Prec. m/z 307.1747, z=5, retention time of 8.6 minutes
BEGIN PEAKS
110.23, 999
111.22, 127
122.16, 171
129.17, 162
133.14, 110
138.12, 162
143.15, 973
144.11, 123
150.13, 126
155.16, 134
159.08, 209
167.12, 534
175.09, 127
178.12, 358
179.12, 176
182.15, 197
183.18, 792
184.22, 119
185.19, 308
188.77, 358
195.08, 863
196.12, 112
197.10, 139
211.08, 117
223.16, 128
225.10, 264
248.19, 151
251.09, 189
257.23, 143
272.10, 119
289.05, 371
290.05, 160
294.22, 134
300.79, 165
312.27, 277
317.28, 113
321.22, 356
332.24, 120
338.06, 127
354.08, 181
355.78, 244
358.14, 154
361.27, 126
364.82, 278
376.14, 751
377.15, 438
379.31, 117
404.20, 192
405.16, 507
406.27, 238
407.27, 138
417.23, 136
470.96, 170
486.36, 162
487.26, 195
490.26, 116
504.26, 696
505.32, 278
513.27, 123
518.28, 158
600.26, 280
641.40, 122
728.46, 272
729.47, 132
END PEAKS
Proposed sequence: AVQVGHLVSHSNRK
Confidence: high
Chemical formula: C65H110N24O19; Precursor error: -0.5 ppm; Matched intensity: 25%; Cleavages seen: 5 of 13; From protein: Large ribosomal subunit protein bL28 (rpmB, A9W6T5); Position in protein: 11-24; Order not shown by the fragments: A1-H6, L7-V8, N12-K14
Assigned peaks: 110.23 immonium H, 143.15 a2, 321.22 y5++, 417.23 y3, 470.96 y8++, 504.26 y4, 505.32 y4 13C, 641.40 y5, 728.46 y6, 729.47 y6 13C

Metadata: Species sampled: Methylorubrum extorquens PA1. Sample conditions: strain: PA1; material: bacterial cells. Protein cleavage by trypsin. Fragmentation: HCD; instrument: Orbitrap Fusion. Expect fragment mass errors of up to 0.5 m/z.